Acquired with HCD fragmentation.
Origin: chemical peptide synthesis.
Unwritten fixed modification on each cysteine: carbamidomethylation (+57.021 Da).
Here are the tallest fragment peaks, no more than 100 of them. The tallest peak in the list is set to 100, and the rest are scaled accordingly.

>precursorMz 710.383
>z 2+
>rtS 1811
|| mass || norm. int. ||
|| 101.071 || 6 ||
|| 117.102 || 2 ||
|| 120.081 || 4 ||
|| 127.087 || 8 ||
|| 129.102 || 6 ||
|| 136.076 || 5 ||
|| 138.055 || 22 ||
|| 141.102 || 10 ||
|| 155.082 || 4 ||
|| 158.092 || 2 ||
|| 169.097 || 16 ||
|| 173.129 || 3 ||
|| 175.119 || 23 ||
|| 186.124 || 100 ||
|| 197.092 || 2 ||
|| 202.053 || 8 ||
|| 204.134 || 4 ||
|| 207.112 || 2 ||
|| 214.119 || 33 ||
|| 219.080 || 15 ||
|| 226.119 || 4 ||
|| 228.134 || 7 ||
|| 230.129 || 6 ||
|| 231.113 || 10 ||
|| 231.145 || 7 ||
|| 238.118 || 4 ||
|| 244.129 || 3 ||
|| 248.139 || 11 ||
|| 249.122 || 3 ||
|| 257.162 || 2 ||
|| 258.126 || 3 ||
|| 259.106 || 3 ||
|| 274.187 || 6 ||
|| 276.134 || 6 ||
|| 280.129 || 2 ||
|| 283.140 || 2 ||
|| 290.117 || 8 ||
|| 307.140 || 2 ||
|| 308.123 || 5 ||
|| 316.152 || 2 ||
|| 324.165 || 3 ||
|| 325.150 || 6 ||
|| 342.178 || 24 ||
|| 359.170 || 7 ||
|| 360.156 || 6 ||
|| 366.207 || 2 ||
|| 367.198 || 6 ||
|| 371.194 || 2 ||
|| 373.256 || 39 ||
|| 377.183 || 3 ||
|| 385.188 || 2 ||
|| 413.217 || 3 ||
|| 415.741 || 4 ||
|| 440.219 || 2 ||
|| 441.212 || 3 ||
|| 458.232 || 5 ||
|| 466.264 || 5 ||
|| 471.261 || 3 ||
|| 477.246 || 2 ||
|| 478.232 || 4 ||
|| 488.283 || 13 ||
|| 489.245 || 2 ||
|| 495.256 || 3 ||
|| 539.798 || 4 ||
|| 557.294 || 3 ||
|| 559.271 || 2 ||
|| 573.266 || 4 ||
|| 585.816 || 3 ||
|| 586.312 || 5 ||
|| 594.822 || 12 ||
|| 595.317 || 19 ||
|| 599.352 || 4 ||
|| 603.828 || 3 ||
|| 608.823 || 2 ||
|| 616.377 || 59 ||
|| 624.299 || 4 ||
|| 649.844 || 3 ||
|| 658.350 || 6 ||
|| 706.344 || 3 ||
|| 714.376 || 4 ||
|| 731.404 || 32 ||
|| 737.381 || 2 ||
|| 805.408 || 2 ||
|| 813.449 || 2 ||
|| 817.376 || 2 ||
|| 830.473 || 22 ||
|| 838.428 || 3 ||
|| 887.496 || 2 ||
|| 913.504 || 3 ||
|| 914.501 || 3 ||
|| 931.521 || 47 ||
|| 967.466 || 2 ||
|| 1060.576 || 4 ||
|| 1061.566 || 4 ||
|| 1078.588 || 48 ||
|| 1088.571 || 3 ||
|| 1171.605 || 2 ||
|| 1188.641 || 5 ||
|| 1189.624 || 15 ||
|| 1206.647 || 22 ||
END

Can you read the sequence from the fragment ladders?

The precursor appears at m/z 710.383 with charge 2+; its neutral mass is 1418.751 Da.

Start at 19.018 (water plus a proton) and follow the y series from the C-terminus:
y1 175.119: +156.101 = R
y2 274.187: +99.068 = V
y3 373.256: +99.069 = V
y4 488.283: +115.027 = D
y5 616.377: +128.094 = K
y6 731.404: +115.027 = D
y7 830.473: +99.069 = V
y8 931.521: +101.048 = T
y9 1078.588: +147.067 = F
y10 1206.647: +128.059 = Q
Spacing between the final y ion and MH+: 213.11 = a gap, perhaps G + R, or N + V

b ions, from the N-terminus, starting at a proton (1.007):
b2 214.119: +213.112 = a gap, perhaps G + R, or N + V
b3 342.178: +128.059 = Q
b4 489.245: +147.067 = F

Putting the steps together: <213.112>QFTVDKDVVR. This is not a full sequence.

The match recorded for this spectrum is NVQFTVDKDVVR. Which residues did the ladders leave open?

The gap of 213.112 is NV, calculated 213.111.
Calculated mass 1418.752 Da; observed 1418.751 Da.

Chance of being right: 99%
Explained peaks: imm(Q) = 101.071, imm(F) = 120.081, y1-NH3 = 158.092, y1 = 175.119, a2 = 186.124, b2-NH3 = 197.092, b2 = 214.119, VQ internal = 228.134, FT-H2O internal = 231.113, DK internal = 244.129, QF-CO internal = 248.139, FT internal = 249.122, y2-NH3 = 257.162, y2 = 274.187, QF internal = 276.134, TVD internal = 316.152, b3-H2O = 324.165, b3-NH3 = 325.150, b3 = 342.178, QFT-H2O internal = 359.170, y6++ = 366.207, y3 = 373.256, QFT internal = 377.183, y7++ = 415.741, b8-NH3++ = 458.232, y8++ = 466.264, y4-NH3 = 471.261, y4 = 488.283, b4 = 489.245, y9++ = 539.798, b5-NH3 = 573.266, y10-H2O++ = 594.822, y10-NH3++ = 595.317, y5-NH3 = 599.352, y10++ = 603.828, y5 = 616.377, y6-NH3 = 714.376, y6 = 731.404, y7-NH3 = 813.449, y7 = 830.473, y8-H2O = 913.504, y8-NH3 = 914.501, y8 = 931.521, y9-H2O = 1060.576, y9-NH3 = 1061.566, y9 = 1078.588, y10-H2O = 1188.641, y10-NH3 = 1189.624, y10 = 1206.647